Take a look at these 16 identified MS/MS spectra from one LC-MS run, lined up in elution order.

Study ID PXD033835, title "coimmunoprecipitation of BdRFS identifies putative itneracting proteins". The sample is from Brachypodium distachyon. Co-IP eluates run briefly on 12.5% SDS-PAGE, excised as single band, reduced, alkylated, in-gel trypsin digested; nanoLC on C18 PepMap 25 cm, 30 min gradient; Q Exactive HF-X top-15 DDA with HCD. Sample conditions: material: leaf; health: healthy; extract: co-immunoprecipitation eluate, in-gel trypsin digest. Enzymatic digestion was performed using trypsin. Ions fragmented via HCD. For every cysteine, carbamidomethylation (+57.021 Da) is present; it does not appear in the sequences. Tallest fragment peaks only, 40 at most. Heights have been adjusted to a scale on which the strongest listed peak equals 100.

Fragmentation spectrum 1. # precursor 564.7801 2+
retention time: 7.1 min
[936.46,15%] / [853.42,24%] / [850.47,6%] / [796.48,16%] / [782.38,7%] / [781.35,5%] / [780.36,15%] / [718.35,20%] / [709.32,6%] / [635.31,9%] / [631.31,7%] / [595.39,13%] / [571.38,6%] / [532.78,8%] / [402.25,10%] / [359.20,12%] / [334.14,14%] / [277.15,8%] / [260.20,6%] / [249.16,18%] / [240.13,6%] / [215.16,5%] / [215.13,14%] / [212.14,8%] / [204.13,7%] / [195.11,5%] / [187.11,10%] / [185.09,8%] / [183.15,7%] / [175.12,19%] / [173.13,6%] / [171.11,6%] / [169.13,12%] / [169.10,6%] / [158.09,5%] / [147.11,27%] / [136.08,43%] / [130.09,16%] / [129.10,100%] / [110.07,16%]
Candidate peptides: {"KM(+15.99)AFFEPSR": "highly likely"}
Mods: oxidation on M2 | Precursor error: +2.0 ppm | Intensity explained: 20%
Peak labels:
- y1-NH3, 158.09
- y1, 175.12
- b2-CH4SO, 212.14
- y3, 359.20
- precursor-CH4SO++, 532.78
- y5, 635.31
- y6, 782.38
- y7, 853.42
- y8-CH4SO, 936.46
Probably co-isolated: AAGSHAVDAPVSGGDVGAR/3 at m/z 565.28, with y4 402.25, y7 631.31, b8 709.32, y8 718.35, b9 780.36

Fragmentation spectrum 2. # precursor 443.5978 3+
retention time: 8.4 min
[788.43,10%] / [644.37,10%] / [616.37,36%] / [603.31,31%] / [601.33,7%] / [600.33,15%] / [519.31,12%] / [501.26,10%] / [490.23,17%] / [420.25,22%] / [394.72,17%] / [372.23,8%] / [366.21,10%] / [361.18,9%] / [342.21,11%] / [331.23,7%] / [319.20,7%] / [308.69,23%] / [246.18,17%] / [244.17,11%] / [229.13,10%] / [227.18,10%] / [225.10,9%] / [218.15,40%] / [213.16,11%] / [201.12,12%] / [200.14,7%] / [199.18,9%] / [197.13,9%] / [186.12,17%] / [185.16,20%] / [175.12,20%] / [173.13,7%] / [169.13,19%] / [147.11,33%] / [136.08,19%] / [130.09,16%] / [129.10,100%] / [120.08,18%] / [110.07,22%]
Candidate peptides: {"VLKGDSLPVTTAK": "almost certain"}
Mods: none | Precursor error: +0.3 ppm | Intensity explained: 51%
Peak labels:
- y1-H2O, 129.10
- y1-NH3, 130.09
- y1, 147.11
- a2, 185.16
- y2-H2O, 200.14
- y2-NH3, 201.12
- b2, 213.16
- y2, 218.15
- y6++, 308.69
- y3, 319.20
- y4, 420.25
- y5, 519.31
- b6, 600.33
- y6, 616.37

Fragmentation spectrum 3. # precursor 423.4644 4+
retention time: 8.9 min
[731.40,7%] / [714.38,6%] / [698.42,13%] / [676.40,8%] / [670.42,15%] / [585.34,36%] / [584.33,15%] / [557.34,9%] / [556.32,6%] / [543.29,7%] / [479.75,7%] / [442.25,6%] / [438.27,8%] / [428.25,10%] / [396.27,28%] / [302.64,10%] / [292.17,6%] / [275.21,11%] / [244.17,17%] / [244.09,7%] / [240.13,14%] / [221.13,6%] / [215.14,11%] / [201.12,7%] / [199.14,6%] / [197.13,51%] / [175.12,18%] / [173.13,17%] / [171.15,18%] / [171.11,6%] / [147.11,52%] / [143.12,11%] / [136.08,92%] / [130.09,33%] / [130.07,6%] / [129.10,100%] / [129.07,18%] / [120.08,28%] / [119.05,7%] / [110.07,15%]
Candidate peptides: {"EIEKAEYNEFYKK": "highly likely"}
Mods: none | Precursor error: +2.1 ppm | Intensity explained: 50%
Peak labels:
- immonium F, 120.08
- y1-H2O, 129.10
- y1-NH3, 130.09
- immonium Y, 136.08
- y1, 147.11
- a2, 215.14
- y2, 275.21
- y3, 438.27
- y4, 585.34
- y5, 714.38

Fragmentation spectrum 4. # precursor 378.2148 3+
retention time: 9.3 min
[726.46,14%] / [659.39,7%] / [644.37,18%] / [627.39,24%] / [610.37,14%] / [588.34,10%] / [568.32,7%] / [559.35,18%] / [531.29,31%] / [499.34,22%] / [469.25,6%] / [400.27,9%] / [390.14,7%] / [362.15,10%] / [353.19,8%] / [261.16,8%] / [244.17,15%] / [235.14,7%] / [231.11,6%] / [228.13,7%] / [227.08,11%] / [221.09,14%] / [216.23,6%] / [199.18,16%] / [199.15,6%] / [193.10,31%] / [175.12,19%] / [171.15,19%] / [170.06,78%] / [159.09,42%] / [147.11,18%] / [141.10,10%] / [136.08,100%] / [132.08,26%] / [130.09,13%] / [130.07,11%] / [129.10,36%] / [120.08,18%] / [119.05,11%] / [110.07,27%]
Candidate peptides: {"WGYVQVRPK": "almost certain"}
Mods: none | Precursor error: +3.2 ppm | Intensity explained: 40%
Peak labels:
- y1-H2O, 129.10
- y1-NH3, 130.09
- immonium Y, 136.08
- y1, 147.11
- immonium W, 159.09
- y2, 244.17
- y3, 400.27
- y4, 499.34
- y5-NH3, 610.37
- y5, 627.39
- y6, 726.46

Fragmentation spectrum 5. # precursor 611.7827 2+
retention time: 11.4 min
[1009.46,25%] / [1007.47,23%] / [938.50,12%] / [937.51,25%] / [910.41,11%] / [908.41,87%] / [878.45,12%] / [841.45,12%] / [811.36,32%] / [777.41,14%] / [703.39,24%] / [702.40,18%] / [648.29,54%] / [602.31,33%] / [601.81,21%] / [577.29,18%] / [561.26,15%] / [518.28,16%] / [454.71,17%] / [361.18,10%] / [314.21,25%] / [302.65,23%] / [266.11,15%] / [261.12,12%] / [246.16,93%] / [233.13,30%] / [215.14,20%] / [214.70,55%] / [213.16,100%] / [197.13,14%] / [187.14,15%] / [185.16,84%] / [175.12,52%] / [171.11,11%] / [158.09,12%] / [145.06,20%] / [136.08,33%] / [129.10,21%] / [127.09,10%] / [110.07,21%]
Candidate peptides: {"SGADDSLSDSLR": "highly likely"}
Mods: none | Precursor error: +2.9 ppm | Intensity explained: 12%
Peak labels:
- b2, 145.06
- y1-NH3, 158.09
- y1, 175.12
- y5, 577.29
- y7, 777.41
- y9, 1007.47

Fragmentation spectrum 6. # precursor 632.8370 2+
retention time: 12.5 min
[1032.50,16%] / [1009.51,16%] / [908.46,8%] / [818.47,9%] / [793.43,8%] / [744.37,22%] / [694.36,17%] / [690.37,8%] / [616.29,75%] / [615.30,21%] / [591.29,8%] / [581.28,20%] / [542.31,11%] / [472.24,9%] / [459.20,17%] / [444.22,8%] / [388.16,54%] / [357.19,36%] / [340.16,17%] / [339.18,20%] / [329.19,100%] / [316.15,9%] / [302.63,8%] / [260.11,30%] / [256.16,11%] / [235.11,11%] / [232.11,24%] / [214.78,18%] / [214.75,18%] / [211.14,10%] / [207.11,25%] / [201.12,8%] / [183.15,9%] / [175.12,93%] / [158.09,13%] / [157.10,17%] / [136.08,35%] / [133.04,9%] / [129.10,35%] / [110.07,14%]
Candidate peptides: {"GVVTDVIHDPGR": "almost certain"}
Mods: none | Precursor error: +1.8 ppm | Intensity explained: 45%
Peak labels:
- immonium H, 110.07
- a2, 129.10
- b2, 157.10
- y1-NH3, 158.09
- y1, 175.12
- int VT, 201.12
- b3, 256.16
- int VTD, 316.15
- y3, 329.19
- y6-NH3++, 339.18
- y4, 444.22
- b5, 472.24
- y5, 581.28
- y6, 694.36
- y7, 793.43
- y8, 908.46
- y9, 1009.51

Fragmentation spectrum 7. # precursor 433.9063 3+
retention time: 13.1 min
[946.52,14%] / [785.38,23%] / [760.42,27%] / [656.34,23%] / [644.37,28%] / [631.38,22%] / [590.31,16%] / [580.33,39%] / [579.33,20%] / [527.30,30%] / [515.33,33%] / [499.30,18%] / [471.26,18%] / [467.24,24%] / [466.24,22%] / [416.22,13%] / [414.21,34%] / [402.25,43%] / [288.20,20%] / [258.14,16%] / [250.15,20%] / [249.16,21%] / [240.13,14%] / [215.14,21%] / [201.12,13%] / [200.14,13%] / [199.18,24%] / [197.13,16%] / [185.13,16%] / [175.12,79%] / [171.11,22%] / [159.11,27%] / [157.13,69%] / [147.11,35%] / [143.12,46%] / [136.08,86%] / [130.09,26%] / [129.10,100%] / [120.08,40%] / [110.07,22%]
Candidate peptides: {"GREALEEINIR": "almost certain"}
Mods: none | Precursor error: +2.2 ppm | Intensity explained: 28%
Peak labels:
- y1, 175.12
- y2, 288.20
- y3, 402.25
- b4, 414.21
- a5, 499.30
- y4, 515.33
- b5, 527.30
- y5, 644.37
- b6, 656.34
- b7, 785.38

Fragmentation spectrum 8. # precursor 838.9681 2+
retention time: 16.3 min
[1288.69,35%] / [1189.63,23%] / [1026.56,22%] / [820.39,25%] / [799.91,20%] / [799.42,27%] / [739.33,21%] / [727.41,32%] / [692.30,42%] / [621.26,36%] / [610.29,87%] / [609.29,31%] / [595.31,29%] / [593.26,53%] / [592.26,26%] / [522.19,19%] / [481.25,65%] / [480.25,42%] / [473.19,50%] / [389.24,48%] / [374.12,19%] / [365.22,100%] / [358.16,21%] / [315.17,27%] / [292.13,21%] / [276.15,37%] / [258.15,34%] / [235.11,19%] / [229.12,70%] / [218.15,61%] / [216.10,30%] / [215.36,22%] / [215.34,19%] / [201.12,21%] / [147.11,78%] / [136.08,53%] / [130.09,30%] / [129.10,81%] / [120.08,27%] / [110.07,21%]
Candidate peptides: {"RKEVVDEGIYVLEK": "highly likely"}
Mods: none | Precursor error: +4.3 ppm | Intensity explained: 33%
Peak labels:
- y1-H2O, 129.10
- y1-NH3, 130.09
- immonium Y, 136.08
- y1, 147.11
- y2-H2O, 258.15
- y2, 276.15
- y3, 389.24
- b10++, 595.31
- b6, 727.41
- b9, 1026.56
- b10, 1189.63
- b11, 1288.69

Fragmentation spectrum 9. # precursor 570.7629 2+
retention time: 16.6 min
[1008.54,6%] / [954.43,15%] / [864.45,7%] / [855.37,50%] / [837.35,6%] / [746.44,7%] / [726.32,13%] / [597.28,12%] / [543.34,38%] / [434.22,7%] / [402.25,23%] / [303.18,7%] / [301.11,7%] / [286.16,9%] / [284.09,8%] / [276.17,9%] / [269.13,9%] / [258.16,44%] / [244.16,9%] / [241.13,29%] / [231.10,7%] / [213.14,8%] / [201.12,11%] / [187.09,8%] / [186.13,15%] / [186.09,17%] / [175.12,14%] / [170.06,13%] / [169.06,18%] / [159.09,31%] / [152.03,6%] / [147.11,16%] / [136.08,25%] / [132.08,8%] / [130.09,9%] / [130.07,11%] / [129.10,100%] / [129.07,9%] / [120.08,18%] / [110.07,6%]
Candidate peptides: {"WVEEYMGAR": "almost certain"}
Mods: none | Precursor error: +3.7 ppm | Intensity explained: 35%
Peak labels:
- immonium Y, 136.08
- immonium W, 159.09
- y1, 175.12
- a2, 258.16
- b2, 286.16
- y3, 303.18
- y4, 434.22
- y5, 597.28
- y6, 726.32
- y7-H2O, 837.35
- y7, 855.37
- y8, 954.43

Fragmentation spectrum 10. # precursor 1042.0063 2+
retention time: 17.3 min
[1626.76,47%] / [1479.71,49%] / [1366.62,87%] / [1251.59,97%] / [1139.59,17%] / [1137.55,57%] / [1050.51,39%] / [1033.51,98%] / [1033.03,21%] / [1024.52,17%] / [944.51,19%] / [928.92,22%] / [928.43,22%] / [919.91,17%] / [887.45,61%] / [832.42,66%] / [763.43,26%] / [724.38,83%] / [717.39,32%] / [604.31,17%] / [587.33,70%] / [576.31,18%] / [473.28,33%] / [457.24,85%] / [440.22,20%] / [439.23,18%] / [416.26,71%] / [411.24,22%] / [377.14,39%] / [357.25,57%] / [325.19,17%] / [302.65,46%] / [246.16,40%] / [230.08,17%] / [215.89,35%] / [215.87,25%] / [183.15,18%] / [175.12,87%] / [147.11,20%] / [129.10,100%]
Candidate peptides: {"KVNDFLDNSYYHNNLAR": "almost certain"}
Mods: none | Precursor error: +2.9 ppm | Intensity explained: 70%
Peak labels:
- y1, 175.12
- int ND, 230.08
- y2, 246.16
- b3-NH3, 325.19
- int NDF, 377.14
- b4-H2O, 439.23
- b4-NH3, 440.22
- b4, 457.24
- y4, 473.28
- a5, 576.31
- y5, 587.33
- b5, 604.31
- b6, 717.39
- y6, 724.38
- b7, 832.42
- y7, 887.45
- y15-NH3++, 919.91
- y15++, 928.43
- b9, 1033.51
- y8, 1050.51
- y9, 1137.55
- y10, 1251.59
- y11, 1366.62
- y12, 1479.71
- y13, 1626.76

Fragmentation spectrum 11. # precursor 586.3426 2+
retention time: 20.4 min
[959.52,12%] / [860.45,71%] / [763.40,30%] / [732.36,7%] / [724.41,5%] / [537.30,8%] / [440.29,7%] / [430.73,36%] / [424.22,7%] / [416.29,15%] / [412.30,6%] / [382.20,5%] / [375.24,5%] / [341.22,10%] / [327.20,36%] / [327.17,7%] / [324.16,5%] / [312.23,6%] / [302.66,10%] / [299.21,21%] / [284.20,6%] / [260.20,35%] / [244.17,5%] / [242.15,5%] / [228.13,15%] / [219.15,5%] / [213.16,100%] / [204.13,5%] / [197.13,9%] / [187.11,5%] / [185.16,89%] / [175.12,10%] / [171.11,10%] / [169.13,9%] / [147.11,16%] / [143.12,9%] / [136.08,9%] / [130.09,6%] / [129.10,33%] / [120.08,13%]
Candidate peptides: {"VIVPPELGYGK": "almost certain"}
Mods: none | Precursor error: +4.9 ppm | Intensity explained: 68%
Peak labels:
- y1-H2O, 129.10
- y1-NH3, 130.09
- immonium Y, 136.08
- int LG-CO, 143.12
- y1, 147.11
- int VP-CO, 169.13
- int LG, 171.11
- a2, 185.16
- y2-NH3, 187.11
- int VP, 197.13
- y2, 204.13
- b2, 213.16
- b3, 312.23
- int PPE, 324.16
- y7++, 382.20
- y4, 424.22
- y8++, 430.73
- y5, 537.30
- y7, 763.40
- y8, 860.45
- y9, 959.52

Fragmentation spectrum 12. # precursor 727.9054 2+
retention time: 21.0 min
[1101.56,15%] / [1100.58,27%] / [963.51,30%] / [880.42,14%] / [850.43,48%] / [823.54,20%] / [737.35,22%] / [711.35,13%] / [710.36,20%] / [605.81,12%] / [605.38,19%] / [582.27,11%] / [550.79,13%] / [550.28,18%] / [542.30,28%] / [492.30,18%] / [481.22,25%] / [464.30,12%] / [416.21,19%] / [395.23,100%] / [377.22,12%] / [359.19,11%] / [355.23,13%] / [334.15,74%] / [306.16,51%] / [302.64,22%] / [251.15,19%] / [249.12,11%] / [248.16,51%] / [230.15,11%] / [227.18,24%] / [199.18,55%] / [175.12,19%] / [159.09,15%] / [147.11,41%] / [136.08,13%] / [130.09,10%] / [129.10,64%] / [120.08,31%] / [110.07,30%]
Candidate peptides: {"LLQHIISSFGPDK": "almost certain"}
Mods: none | Precursor error: +2.3 ppm | Intensity explained: 47%
Peak labels:
- immonium H, 110.07
- immonium F, 120.08
- y1-H2O, 129.10
- y1-NH3, 130.09
- y1, 147.11
- a2, 199.18
- b2, 227.18
- b3, 355.23
- y3, 359.19
- y4, 416.21
- a4, 464.30
- b4, 492.30
- y10++, 550.79
- b5, 605.38
- y11-H2O++, 605.81
- y7, 737.35
- y8, 850.43
- y9, 963.51
- y10, 1100.58

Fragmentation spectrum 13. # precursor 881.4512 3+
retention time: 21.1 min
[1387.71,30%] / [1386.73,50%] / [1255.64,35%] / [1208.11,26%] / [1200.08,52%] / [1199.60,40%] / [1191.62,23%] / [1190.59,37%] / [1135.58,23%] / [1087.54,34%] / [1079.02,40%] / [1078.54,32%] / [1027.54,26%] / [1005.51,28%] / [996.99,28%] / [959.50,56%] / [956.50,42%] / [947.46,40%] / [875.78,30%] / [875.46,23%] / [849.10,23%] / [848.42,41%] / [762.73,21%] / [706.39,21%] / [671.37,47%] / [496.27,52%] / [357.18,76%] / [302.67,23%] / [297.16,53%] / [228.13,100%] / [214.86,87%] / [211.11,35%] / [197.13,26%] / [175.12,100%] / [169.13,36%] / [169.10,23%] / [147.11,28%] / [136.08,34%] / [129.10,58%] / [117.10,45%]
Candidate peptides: {"VQELYVYELNERDRESPAYLR": "highly likely"}
Mods: none | Precursor error: +6.9 ppm | Intensity explained: 37%
Peak labels:
- immonium Y, 136.08
- int PA, 169.10
- y1, 175.12
- b2-NH3, 211.11
- b2, 228.13
- b3, 357.18
- y8++, 496.27
- y6, 706.39
- y20+++, 848.42
- y15-NH3++, 947.46
- y16-NH3++, 996.99
- y16++, 1005.51
- y19++, 1208.11

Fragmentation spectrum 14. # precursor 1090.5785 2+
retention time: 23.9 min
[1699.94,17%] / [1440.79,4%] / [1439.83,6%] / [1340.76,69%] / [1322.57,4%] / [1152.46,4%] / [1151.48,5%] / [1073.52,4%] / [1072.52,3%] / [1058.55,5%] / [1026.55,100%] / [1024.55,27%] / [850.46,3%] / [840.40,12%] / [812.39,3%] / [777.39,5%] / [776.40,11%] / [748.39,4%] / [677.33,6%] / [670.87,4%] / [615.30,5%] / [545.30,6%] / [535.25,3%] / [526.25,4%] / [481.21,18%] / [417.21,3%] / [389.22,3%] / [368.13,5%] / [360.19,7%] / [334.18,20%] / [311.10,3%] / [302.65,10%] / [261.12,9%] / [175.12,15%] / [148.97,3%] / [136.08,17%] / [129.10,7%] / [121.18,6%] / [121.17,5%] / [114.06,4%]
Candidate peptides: {"LGYM(+15.99)PYVPASEEIGIAGLKR": "highly likely"}
Mods: oxidation on M4 | Precursor error: +3.5 ppm | Intensity explained: 45%
Peak labels:
- immonium Y, 136.08
- y1, 175.12
- b3, 334.18
- int PYV, 360.19
- int GYM(+15.99), 368.13
- b4, 481.21
- b6-CH4SO, 677.33
- b7-CH4SO, 776.40
- b7, 840.40
- y13, 1340.76
- y14, 1439.83
- y16, 1699.94

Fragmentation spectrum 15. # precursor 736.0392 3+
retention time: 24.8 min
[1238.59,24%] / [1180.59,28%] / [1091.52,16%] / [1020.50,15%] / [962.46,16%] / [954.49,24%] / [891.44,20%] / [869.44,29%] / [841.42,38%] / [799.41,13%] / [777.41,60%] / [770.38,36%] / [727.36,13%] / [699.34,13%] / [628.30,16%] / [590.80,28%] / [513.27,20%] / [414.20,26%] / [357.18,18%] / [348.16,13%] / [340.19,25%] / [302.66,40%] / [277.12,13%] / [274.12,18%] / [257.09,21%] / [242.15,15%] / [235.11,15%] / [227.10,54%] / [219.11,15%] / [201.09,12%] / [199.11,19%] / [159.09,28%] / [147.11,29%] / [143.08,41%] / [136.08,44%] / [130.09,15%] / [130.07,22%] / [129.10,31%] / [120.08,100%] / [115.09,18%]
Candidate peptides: {"AAVDPSTQVVFAENPSAEFVK": "almost certain"}
Mods: none | Precursor error: +0.2 ppm | Intensity explained: 45%
Peak labels:
- a2, 115.09
- immonium F, 120.08
- y1-H2O, 129.10
- y1-NH3, 130.09
- b2, 143.08
- y1, 147.11
- int AE, 201.09
- int FA, 219.11
- b3, 242.15
- int EF, 277.12
- int FAE, 348.16
- b4, 357.18
- int PSTQ, 414.20
- int PSTQV, 513.27
- y7, 777.41
- b9, 869.44
- y9, 1020.50

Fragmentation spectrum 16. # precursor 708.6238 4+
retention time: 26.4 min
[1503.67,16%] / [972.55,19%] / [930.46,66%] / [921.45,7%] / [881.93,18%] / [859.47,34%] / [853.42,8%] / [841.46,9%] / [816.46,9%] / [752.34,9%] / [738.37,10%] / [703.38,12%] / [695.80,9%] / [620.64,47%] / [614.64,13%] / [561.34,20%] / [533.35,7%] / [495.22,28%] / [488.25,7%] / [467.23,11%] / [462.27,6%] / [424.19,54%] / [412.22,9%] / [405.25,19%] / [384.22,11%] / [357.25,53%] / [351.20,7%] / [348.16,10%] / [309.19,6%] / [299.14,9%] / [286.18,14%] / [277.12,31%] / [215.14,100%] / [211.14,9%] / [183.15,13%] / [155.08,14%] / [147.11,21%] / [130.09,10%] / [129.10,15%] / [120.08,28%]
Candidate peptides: {"VGPPPLPSGGLPGTENSDEARDFALPLK": "highly likely"}
Mods: none | Precursor error: +5.6 ppm | Intensity explained: 57%
Peak labels:
- immonium F, 120.08
- a2, 129.10
- y1-NH3, 130.09
- y1, 147.11
- int GP, 155.08
- int PL-CO, 183.15
- int PL, 211.14
- int PSGG, 299.14
- b4, 351.20
- y3, 357.25
- int PPPL, 405.25
- int PSGGL, 412.22
- a6, 533.35
- b6, 561.34
- y17+++, 620.64
- y13++, 738.37
- b10-H2O, 841.46
- y15++, 853.42
- b10, 859.47
- y16++, 881.93
- y17-H2O++, 921.45
- y17++, 930.46
- b11, 972.55